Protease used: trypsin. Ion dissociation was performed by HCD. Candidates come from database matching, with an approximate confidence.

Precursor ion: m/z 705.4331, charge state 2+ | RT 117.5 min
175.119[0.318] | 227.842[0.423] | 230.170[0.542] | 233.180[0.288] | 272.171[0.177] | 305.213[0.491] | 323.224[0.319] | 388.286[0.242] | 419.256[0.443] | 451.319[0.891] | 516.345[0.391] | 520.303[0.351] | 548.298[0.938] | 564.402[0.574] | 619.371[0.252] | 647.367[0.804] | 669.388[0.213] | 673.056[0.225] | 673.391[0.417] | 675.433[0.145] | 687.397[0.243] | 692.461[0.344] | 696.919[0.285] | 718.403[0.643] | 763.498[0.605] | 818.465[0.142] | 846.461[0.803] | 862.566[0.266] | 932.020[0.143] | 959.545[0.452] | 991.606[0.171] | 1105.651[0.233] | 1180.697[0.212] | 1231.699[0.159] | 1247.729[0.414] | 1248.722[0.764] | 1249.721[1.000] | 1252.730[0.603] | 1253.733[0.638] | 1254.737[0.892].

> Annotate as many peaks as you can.
| m/z | ion |
|---|---|
| 451.319 | y1 |
| 564.402 | y2 |
| 692.461 | y3 |
| 763.498 | y4 |
| 862.566 | y5 |
| 991.606 | y6 |
| 419.256 | b1 |
| 548.298 | b2 |
| 647.367 | b3 |
| 718.403 | b4 |
| 846.461 | b5 |
| 959.545 | b6 |
| 675.433 | y3-NH3 |
| 520.303 | a2 |
| 619.371 | a3 |
| 818.465 | a5 |
| 696.919 | prec-NH3²⁺ |
| 305.213 | tag ion |

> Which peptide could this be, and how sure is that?
[TMTpro]-NEVAQLK[TMTpro]
Posterior probability: 0.99